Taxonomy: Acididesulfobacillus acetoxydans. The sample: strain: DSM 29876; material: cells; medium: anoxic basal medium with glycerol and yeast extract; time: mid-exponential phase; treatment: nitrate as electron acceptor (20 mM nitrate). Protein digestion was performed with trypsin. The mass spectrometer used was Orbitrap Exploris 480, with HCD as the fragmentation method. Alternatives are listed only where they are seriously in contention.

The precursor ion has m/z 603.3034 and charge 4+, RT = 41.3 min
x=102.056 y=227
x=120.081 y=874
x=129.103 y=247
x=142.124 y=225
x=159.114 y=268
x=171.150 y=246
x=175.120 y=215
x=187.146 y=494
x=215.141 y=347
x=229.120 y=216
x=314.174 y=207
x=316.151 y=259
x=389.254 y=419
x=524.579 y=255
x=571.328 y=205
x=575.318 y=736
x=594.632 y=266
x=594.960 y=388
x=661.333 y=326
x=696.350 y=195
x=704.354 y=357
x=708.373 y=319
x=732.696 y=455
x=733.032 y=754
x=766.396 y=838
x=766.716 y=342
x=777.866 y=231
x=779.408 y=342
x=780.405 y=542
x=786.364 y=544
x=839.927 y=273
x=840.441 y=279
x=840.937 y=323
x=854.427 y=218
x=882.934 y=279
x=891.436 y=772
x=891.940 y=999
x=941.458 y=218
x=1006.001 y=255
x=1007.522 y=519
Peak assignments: 175.120 = y1, 389.254 = y3, 575.318 = y5, 786.364 = y14++, 891.436 = y16++, 215.141 = b2, 187.146 = a2, 316.151 = internal SVE, 102.056 = imm. E, 120.081 = imm. F, 891.940 = y16++ isotope
Best match: LTSVEVPIPVNFGPAFEGETIR with a calcium ion in place of two protons (+37.947 Da); the site is not settled (low)
Neutral mass: 2409.184 Da